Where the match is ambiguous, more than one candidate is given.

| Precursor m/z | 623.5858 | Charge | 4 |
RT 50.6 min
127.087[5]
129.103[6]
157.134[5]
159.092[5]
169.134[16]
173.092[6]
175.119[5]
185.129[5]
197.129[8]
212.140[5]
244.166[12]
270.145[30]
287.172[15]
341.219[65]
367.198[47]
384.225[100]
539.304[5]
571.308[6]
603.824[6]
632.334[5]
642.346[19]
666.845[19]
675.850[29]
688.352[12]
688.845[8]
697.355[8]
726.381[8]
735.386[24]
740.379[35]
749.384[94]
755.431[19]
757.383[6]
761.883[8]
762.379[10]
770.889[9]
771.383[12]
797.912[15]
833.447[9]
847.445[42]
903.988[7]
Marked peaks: -
Peptide call: not identified

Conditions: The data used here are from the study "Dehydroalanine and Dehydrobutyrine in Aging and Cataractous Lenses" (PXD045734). Sample: Homo sapiens. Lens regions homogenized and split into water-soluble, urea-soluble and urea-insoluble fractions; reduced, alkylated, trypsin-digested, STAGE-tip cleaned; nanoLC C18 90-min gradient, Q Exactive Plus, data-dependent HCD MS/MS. The sample: material: lens fiber cells; extract: urea-insoluble fraction; lens region: cortex. Proteolysis was carried out with trypsin. Fragmentation was done with HCD.